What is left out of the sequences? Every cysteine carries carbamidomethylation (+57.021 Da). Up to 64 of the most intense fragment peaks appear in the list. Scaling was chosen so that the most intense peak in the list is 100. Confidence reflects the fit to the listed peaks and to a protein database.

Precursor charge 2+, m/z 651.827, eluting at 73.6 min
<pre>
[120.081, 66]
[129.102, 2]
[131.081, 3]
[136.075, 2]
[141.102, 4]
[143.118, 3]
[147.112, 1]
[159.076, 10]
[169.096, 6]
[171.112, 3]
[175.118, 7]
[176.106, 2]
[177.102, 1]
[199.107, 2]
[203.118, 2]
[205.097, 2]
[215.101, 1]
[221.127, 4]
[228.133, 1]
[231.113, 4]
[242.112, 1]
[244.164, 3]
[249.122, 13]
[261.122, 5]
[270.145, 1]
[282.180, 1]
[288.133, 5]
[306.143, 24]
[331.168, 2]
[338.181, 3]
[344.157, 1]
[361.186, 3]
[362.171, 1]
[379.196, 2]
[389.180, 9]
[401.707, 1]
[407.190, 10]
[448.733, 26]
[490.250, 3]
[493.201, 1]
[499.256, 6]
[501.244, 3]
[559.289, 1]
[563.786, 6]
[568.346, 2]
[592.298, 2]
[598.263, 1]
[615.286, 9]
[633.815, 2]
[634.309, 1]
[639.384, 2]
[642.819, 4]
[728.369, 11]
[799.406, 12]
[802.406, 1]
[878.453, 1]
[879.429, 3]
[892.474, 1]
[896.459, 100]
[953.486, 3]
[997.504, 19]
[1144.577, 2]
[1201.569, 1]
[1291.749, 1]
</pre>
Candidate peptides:
1. TGFTPALNYYR | 99%
PTMs: none
Chemical formula: C61H87N15O17
Calculated mass: 1301.6404 Da
Share of listed intensity explained: 89%
Bond coverage: 9 of 10
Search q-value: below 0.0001
Source protein: soluble epoxide hydrolase (AXG93_146s1290, A0A176W9H0)
Organism: Marchantia polymorpha
Ion assignments: y7 896.46, imm. F 120.08, y7²⁺ 448.73, b3 306.14, y8 997.50, internal FT 249.12, y6 799.41, y5 728.37, b4 407.19, b2 159.08, b4-H2O 389.18, y4 615.29, y1 175.12, internal PA 169.10, y8²⁺ 499.26, y9-H2O²⁺ 563.79, b3-H2O 288.13, internal FT-H2O 231.11, parent-H2O²⁺ 642.82, internal PA-CO 141.10, internal FT-CO 221.13, internal TP-CO 171.11, y7-NH3 879.43, y3 501.24, y8-H2O²⁺ 490.25, y2 338.18, a2 131.08, a4 379.20, y9 1144.58, imm. Y 136.08, internal GF 205.10, internal TP 199.11, y10-H2O²⁺ 592.30, internal PAL 282.18, internal GF-CO 177.10, internal TPA 270.15, internal PALNY 559.29, b8 802.41, y4-NH3 598.26, internal LN 228.13

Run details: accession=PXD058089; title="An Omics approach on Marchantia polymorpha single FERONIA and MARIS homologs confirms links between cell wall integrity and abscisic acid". The sample comes from Marchantia polymorpha. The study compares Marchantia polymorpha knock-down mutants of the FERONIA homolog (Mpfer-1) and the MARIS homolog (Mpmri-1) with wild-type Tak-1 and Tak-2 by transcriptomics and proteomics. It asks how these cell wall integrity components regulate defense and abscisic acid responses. Experimental condition: run type: fraction series; material: thallus with rhizoids; pooled conditions: Tak-1, Tak-2, Mpfer-1, Mpmri-1; extract: strong cation exchange fractionation; fraction: SCX fraction 8. Proteolysis was carried out with trypsin. How were the spectra acquired? On Q Exactive Plus, using HCD.